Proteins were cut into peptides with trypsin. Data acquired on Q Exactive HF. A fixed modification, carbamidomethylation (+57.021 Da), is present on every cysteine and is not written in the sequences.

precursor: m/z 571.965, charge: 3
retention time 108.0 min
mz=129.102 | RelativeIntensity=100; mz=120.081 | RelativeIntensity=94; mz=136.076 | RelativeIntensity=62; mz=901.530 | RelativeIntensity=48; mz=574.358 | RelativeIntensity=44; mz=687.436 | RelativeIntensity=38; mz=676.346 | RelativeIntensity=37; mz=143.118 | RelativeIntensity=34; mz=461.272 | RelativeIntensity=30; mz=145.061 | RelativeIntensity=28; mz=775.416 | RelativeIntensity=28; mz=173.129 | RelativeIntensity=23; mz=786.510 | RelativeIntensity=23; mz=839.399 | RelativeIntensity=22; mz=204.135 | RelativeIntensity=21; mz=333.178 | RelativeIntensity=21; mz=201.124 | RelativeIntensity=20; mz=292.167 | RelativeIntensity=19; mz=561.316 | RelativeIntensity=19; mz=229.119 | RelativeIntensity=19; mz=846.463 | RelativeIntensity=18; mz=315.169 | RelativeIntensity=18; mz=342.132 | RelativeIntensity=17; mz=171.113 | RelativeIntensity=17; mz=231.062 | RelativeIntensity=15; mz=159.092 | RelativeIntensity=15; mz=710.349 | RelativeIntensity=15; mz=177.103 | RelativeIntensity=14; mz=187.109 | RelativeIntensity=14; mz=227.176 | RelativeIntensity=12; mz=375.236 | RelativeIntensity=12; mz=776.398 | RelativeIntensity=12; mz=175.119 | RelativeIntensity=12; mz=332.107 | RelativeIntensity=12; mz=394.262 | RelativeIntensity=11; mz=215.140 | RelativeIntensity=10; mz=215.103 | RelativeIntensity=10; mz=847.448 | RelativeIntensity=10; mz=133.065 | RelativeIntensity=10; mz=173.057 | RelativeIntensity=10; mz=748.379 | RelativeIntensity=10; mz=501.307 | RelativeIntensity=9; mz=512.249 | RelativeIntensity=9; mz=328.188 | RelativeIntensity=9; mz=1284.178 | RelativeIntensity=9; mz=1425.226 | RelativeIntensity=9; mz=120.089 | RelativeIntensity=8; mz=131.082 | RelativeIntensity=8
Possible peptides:
  GIIGSPEDVAVDWISR - 0.90
PTMs: none
Formula: C76H120N20O25
Theoretical neutral mass: 1712.8733 Da
Share of listed intensity explained: 18%
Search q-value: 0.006
Observed mass: 1712.873 Da
Order not fixed by the main ion series: G1-I2, I3-V9, I14-S15
Explained peaks:
mz=129.102 | RelativeIntensity=100 | label=none; mz=120.081 | RelativeIntensity=94 | label=none; mz=136.076 | RelativeIntensity=62 | label=none; mz=901.530 | RelativeIntensity=48 | label=none; mz=574.358 | RelativeIntensity=44 | label=none; mz=687.436 | RelativeIntensity=38 | label=none; mz=676.346 | RelativeIntensity=37 | label=y5+; mz=143.118 | RelativeIntensity=34 | label=a2+; mz=461.272 | RelativeIntensity=30 | label=none; mz=145.061 | RelativeIntensity=28 | label=none; mz=775.416 | RelativeIntensity=28 | label=y6+; mz=173.129 | RelativeIntensity=23 | label=none; mz=786.510 | RelativeIntensity=23 | label=none; mz=839.399 | RelativeIntensity=22 | label=none; mz=204.135 | RelativeIntensity=21 | label=none; mz=333.178 | RelativeIntensity=21 | label=none; mz=201.124 | RelativeIntensity=20 | label=none; mz=292.167 | RelativeIntensity=19 | label=none; mz=561.316 | RelativeIntensity=19 | label=y4+; mz=229.119 | RelativeIntensity=19 | label=none; mz=846.463 | RelativeIntensity=18 | label=y7+; mz=315.169 | RelativeIntensity=18 | label=none; mz=342.132 | RelativeIntensity=17 | label=none; mz=171.113 | RelativeIntensity=17 | label=b2+; mz=231.062 | RelativeIntensity=15 | label=none; mz=159.092 | RelativeIntensity=15 | label=W immonium; mz=710.349 | RelativeIntensity=15 | label=none; mz=177.103 | RelativeIntensity=14 | label=none; mz=187.109 | RelativeIntensity=14 | label=none; mz=227.176 | RelativeIntensity=12 | label=none; mz=375.236 | RelativeIntensity=12 | label=y3+; mz=776.398 | RelativeIntensity=12 | label=none; mz=175.119 | RelativeIntensity=12 | label=y1+; mz=332.107 | RelativeIntensity=12 | label=none; mz=394.262 | RelativeIntensity=11 | label=none; mz=215.140 | RelativeIntensity=10 | label=none; mz=215.103 | RelativeIntensity=10 | label=none; mz=847.448 | RelativeIntensity=10 | label=none; mz=133.065 | RelativeIntensity=10 | label=none; mz=173.057 | RelativeIntensity=10 | label=none; mz=748.379 | RelativeIntensity=10 | label=none; mz=501.307 | RelativeIntensity=9 | label=none; mz=512.249 | RelativeIntensity=9 | label=none; mz=328.188 | RelativeIntensity=9 | label=none; mz=1284.178 | RelativeIntensity=9 | label=none; mz=1425.226 | RelativeIntensity=9 | label=none; mz=120.089 | RelativeIntensity=8 | label=none; mz=131.082 | RelativeIntensity=8 | label=none